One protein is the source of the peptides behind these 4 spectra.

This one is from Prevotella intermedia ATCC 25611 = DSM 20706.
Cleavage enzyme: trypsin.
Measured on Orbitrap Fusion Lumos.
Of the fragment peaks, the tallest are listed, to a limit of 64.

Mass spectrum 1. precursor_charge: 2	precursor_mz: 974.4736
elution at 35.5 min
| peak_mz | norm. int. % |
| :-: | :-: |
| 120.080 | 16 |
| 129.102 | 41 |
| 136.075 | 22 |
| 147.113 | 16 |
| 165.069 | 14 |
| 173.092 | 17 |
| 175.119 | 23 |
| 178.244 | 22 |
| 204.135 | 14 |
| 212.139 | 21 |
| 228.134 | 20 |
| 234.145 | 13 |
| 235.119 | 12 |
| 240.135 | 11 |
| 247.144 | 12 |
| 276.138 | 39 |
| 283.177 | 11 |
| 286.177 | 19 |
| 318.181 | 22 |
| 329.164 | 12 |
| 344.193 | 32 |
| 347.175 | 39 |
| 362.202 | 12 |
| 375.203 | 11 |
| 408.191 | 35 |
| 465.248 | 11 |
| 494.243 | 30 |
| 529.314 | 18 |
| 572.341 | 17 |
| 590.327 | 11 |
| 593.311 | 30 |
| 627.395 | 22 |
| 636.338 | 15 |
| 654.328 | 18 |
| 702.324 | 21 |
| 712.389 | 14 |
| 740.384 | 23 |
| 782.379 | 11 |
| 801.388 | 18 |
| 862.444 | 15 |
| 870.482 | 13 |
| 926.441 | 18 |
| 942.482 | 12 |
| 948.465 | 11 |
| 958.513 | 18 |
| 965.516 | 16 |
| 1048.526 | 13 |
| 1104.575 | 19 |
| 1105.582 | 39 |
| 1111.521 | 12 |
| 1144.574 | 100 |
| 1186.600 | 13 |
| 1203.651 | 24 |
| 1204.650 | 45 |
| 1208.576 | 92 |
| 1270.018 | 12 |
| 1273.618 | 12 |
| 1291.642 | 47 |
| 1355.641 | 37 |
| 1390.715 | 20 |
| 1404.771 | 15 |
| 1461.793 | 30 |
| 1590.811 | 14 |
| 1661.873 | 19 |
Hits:
#1 M(+15.99)KAFVFPGQGSQFVGM(+15.99)GK, confident
Peaks accounted for: 147.11 -> y1, 204.14 -> y2, 408.19 -> y4, 654.33 -> y6, 782.38 -> y7, 926.44 -> y9, 1111.52 -> y11, 1208.58 -> y12, 1355.64 -> y13, 801.39 -> y15++, 276.14 -> b2, 347.18 -> b3, 494.24 -> b4, 593.31 -> b5, 740.38 -> b6, 129.10 -> y1-H2O, 344.19 -> y4-CH4SO, 590.33 -> y6-CH4SO, 862.44 -> y9-CH4SO, 1144.57 -> y12-CH4SO, 1291.64 -> y13-CH4SO, 1390.72 -> y14-CH4SO, 212.14 -> b2-CH4SO, 283.18 -> b3-CH4SO, 329.16 -> b3-H2O, 529.31 -> b5-CH4SO, 958.51 -> b9-CH4SO, 712.39 -> a6, 942.48 -> parent-CH4SO++, 318.18 -> int AFV, 375.20 -> int QFV, 465.25 -> int AFVF, 120.08 -> imm. F
Likely co-fragmented peptide: TAIAEGSIVFSNEPINKR, 2+, precursor 973.52. Ions: 173.09 -> b2, 175.12 -> y1, 286.18 -> b3, 627.40 -> y5, 870.48 -> y7, 1104.58 -> y9, 1203.65 -> y10

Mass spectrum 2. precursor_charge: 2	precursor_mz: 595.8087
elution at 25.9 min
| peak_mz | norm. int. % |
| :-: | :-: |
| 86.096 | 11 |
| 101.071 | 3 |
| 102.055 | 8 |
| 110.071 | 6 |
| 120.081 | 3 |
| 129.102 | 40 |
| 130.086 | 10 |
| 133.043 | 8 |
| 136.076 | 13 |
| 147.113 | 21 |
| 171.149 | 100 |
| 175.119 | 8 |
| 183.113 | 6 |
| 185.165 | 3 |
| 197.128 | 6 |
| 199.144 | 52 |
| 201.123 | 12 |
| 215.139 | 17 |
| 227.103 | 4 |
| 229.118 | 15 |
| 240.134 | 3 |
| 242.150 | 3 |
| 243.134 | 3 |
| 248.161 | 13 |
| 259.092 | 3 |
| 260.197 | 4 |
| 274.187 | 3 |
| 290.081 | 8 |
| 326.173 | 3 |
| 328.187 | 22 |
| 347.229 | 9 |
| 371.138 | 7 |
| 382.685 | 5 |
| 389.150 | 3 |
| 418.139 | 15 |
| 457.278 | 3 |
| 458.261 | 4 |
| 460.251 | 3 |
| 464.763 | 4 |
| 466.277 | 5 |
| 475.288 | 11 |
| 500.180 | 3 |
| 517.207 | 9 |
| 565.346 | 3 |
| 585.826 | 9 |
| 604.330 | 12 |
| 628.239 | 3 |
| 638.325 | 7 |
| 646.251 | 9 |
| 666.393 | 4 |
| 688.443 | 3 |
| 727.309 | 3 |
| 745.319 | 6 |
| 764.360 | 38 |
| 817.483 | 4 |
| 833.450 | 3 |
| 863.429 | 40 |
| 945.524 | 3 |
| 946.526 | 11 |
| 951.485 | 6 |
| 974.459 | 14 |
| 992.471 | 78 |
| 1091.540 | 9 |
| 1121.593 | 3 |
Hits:
#1 VVEVC(+57.02)EQVTK, confident
Peaks accounted for: 147.11 -> y1, 248.16 -> y2, 347.23 -> y3, 475.29 -> y4, 604.33 -> y5, 764.36 -> y6, 382.69 -> y6++, 863.43 -> y7, 992.47 -> y8, 1091.54 -> y9, 199.14 -> b2, 328.19 -> b3, 129.10 -> y1-H2O, 130.09 -> y1-NH3, 457.28 -> y4-H2O, 458.26 -> y4-NH3, 974.46 -> y8-H2O, 171.15 -> a2, 183.11 -> int VT-H2O, 201.12 -> int VT, 229.12 -> int VE, 290.08 -> int C(+57.02)E, 371.14 -> int EVC(+57.02)-H2O, 389.15 -> int EVC(+57.02), 418.14 -> int C(+57.02)EQ, 517.21 -> int VC(+57.02)EQ, 101.07 -> imm. Q, 102.06 -> imm. E, 133.04 -> imm. C(cam)

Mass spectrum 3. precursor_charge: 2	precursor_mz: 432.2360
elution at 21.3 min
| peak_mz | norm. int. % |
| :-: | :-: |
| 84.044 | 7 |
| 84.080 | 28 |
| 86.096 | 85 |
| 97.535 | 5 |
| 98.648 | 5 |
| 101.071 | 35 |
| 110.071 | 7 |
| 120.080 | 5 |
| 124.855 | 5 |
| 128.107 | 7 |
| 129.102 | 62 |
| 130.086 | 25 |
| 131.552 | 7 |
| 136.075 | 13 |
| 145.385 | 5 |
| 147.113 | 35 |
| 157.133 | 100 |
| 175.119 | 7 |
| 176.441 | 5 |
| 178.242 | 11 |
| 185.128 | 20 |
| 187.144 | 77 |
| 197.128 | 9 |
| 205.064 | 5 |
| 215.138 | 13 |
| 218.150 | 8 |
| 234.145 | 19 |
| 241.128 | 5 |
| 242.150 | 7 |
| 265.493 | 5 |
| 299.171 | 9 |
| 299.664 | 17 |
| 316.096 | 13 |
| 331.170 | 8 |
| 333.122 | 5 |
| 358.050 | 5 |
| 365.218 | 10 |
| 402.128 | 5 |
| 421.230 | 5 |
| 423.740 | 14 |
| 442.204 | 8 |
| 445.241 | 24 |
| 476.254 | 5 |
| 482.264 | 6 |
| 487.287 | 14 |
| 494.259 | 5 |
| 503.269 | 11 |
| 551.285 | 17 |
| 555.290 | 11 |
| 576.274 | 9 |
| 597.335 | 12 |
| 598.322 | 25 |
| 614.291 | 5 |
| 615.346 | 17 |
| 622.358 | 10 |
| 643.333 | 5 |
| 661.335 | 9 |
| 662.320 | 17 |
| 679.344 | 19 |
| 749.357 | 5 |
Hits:
#1 ALQGM(+15.99)ISK, confident
Peaks accounted for: 147.11 -> y1, 234.15 -> y2, 494.26 -> y4, 551.29 -> y5, 679.34 -> y6, 185.13 -> b2, 129.10 -> y1-H2O, 130.09 -> y1-NH3, 476.25 -> y4-H2O, 487.29 -> y5-CH4SO, 615.35 -> y6-CH4SO, 661.34 -> y6-H2O, 662.32 -> y6-NH3, 331.17 -> y6-H2O++, 157.13 -> a2, 299.17 -> int LQG, 333.12 -> int QGM(+15.99), 84.04 -> imm. Q-NH3, 84.08 -> imm. K-NH3, 86.10 -> imm. L/I, 101.07 -> imm. Q

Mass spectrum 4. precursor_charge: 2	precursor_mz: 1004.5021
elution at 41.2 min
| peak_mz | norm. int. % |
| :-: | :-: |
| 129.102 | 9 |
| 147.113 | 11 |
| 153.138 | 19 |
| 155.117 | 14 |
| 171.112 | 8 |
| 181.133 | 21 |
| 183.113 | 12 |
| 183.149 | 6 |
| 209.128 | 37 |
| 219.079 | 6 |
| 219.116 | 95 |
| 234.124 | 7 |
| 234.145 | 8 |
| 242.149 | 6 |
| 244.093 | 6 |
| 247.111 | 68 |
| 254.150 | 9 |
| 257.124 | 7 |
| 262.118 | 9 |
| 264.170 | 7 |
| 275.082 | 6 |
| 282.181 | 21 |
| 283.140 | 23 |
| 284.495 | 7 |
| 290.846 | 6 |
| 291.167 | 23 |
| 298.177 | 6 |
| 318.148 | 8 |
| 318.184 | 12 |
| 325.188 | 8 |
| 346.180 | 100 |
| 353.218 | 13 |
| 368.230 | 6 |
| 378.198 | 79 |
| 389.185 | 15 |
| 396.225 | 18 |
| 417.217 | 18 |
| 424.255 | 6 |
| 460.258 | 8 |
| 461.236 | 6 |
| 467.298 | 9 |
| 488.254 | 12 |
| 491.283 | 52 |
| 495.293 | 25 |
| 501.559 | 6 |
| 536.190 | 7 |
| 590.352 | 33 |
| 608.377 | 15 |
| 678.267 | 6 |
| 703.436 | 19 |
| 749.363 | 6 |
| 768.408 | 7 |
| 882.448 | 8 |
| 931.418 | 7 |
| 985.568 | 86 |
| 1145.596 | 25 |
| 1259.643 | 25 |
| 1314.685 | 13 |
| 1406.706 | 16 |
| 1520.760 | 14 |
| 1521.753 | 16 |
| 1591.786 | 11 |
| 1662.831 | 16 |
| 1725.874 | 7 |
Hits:
#1 M(+15.99)VVAANFNC(+57.02)PGQLVISGSK, confident
Peaks accounted for: 147.11 -> y1, 234.15 -> y2, 291.17 -> y3, 378.20 -> y4, 491.28 -> y5, 590.35 -> y6, 703.44 -> y7, 985.57 -> y10, 1145.60 -> y11, 1259.64 -> y12, 1406.71 -> y13, 1520.76 -> y14, 1591.79 -> y15, 1662.83 -> y16, 247.11 -> b2, 346.18 -> b3, 417.22 -> b4, 488.25 -> b5, 749.36 -> b7, 129.10 -> y1-H2O, 183.11 -> b2-CH4SO, 282.18 -> b3-CH4SO, 353.22 -> b4-CH4SO, 424.26 -> b5-CH4SO, 219.12 -> a2, 318.18 -> a3, 460.26 -> a5, 171.11 -> int VA, 234.12 -> int NF-CO, 242.15 -> int QL, 257.12 -> int AAN, 262.12 -> int NF, 275.08 -> int NC(+57.02), 283.14 -> int PGQ, 396.23 -> int PGQL, 495.29 -> int PGQLV, 536.19 -> int NFNC(+57.02), 608.38 -> int PGQLVI, 1521.75 -> y14 iso1

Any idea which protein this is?
Malonyl CoA-acyl carrier protein transacylase (fabD, A0A0H5B1Y7).

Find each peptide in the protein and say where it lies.
MKAFVFPGQGSQFVGMGK (1-18), VVEVCEQVTK (139-148), MVVAANFNCPGQLVISGSK (152-170), ALQGMISK (277-284).

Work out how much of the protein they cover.
19% (55 of 295 residues).